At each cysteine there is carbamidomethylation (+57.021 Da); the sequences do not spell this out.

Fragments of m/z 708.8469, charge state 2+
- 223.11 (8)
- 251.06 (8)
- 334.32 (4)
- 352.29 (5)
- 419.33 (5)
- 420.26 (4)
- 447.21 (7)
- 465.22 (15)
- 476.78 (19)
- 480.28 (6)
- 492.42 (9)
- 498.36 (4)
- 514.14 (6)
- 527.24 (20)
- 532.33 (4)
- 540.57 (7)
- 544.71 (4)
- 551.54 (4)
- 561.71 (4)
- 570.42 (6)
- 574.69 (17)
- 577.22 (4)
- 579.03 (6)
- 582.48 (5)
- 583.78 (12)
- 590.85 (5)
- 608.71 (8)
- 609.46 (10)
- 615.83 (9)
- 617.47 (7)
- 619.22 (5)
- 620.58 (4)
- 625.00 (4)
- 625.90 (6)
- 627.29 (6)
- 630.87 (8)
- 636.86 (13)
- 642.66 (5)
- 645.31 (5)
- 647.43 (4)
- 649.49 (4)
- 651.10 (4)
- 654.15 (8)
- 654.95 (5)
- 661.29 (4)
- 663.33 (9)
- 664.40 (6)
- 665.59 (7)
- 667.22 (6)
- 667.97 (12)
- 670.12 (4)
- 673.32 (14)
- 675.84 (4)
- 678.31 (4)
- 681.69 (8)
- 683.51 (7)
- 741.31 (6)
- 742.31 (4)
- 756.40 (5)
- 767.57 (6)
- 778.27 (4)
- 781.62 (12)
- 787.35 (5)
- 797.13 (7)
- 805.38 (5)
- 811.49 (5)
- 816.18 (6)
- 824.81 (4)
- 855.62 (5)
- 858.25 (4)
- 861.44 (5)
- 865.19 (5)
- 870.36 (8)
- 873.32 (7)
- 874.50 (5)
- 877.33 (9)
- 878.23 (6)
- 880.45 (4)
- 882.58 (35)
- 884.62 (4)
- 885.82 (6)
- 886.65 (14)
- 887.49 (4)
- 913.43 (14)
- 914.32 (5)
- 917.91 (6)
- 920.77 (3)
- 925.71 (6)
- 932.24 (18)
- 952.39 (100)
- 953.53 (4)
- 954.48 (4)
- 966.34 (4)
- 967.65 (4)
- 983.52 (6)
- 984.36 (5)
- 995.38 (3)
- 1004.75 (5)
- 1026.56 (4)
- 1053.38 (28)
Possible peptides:
* SYLTPVM[+15.9949]EFTGR (prob. 0.99)
Elemental formula: C63H97N15O20S
Theoretical neutral mass: 1415.6755 Da
Precursor error: +2.6 ppm
Matched intensity: 30%
Protein match: Ubiquitin ligase complex F-box protein UFO1 (UFO1, Q04511)
Location: 181-192
Peak assignments: 223.11 is a2, 251.06 is b2, 447.21 is b4-H2O, 465.22 is b4, 476.78 is y8(2+), 480.28 is y4, 527.24 is y9(2+), 583.78 is y10(2+), 609.46 is y5, 661.29 is b6, 952.39 is y8, 953.53 is y8+i, 1053.38 is y9

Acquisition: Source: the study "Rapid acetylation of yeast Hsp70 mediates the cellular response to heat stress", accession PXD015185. The sample was taken from Saccharomyces cerevisiae. The digest was prepared with trypsin. Fragments were measured at unit resolution, so match them within 0.5 m/z.